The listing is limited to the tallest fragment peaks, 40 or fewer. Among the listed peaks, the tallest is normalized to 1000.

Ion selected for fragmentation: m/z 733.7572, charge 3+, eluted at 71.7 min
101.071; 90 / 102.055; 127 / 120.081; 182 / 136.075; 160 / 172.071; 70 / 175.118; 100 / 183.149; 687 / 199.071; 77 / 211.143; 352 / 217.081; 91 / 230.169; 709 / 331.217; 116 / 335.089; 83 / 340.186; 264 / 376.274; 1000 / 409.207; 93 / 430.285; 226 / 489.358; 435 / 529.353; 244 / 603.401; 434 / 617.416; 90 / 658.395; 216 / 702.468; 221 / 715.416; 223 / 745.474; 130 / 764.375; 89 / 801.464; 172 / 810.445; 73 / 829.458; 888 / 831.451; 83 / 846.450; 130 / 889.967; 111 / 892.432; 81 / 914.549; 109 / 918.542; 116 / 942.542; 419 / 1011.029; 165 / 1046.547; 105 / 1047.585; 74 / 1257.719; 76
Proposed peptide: [TMT6plex]-TVVEGNIPIESEVNLK[TMT6plex]
Estimated confidence: 0.99
Modified residues: a TMT 6/10/11-plex tag on the N-terminus and a TMT 6/10/11-plex tag on K16 | Formula: C92[13C]8H169N21[15N]2O31 | Calculated mass: 2198.2564 Da | Precursor mass error: -3.0 ppm | Matched intensity: 81% | Bonds covered: 13 of 15 | Neutral mass: 2198.250 Da
Fragment ions: 102.055 = immonium E; 172.071 = int. GN; 183.149 = int. IP-CO; 199.071 = int. ES-H2O; 211.143 = int. IP; 217.081 = int. ES; 230.169 = cleaved tag; 331.217 = b1; 340.186 = int. PIE; 376.274 = y1; 430.285 = b2; 489.358 = y2; 529.353 = b3; 603.401 = y3; 658.395 = b4; 702.468 = y4; 715.416 = b5; 801.464 = a6; 829.458 = b6; 914.549 = a7; 918.542 = y6; 942.542 = b7; 1047.585 = y7; 1257.719 = y9

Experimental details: Taxonomy: Mus musculus. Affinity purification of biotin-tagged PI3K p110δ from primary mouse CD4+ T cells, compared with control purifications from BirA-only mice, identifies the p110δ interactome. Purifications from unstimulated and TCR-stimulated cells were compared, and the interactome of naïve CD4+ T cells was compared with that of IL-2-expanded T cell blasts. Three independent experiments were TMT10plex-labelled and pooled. Recorded for this sample: material: CD4+ T cell blasts; extract: streptavidin affinity purification; mixed: p110δ-AviTag vs control pull-down, unstimulated vs TCR-stimulated. The proteins were cleaved with trypsin. Spectra were recorded on Q Exactive Plus using HCD fragmentation.